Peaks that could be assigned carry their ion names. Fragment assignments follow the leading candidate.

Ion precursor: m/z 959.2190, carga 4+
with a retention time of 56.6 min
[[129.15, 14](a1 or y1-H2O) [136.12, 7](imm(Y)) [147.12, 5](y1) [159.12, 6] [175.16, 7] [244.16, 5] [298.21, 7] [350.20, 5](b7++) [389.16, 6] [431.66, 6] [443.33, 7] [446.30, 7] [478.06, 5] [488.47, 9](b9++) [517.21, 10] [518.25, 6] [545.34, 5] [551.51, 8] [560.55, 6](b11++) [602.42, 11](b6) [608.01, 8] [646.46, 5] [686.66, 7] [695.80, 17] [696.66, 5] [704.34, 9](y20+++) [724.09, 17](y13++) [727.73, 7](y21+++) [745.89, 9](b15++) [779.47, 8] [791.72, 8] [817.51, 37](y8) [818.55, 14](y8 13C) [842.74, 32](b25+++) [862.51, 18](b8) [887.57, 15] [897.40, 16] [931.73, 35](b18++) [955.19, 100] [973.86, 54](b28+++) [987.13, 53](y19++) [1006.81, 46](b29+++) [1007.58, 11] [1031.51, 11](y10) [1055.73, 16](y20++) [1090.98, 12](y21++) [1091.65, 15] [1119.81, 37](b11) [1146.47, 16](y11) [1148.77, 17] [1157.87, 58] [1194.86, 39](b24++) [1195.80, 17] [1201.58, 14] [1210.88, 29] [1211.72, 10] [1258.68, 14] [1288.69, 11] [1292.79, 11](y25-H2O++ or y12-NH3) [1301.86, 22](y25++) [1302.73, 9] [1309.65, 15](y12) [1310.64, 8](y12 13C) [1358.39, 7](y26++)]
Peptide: RAVSTSPYLGSLSNGYAHPSGTALHYDDVPCVNGSLK
ID confidence: 99%
Other possibilities: -
Mods: none
Cleavages seen: 17 of 36
Protein: Actin filament-associated protein 1 (Afap1, Q80YS6)
Location: 477-513
Taxon: Mus musculus
Measured neutral mass: 3832.847 Da
Order taken from the database: R1-S6, G10-S11, S13-G15, P19-L24, P30-L36

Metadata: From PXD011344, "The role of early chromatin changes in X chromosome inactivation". The sample analysed here came from Mus musculus. Nuclear extracts, anti-FLAG M2 magnetic bead IP, on-bead trypsin/LysC digestion, C18 StageTip desalting; nano-LC on 50 cm C18 column, 100 min gradient, Orbitrap Fusion with HCD fragmentation and ion trap MS2; label-free quantification. Sample details: strain: TX1072 female embryonic stem cell line or derived clone; material: embryonic stem cell nuclear extract; extract: anti-FLAG immunoprecipitation, on-bead digest. Proteins were proteolysed with trypsin. MS2 spectra: HCD, acquired on Orbitrap Fusion. The fragment scans are low resolution (about ±0.5 m/z).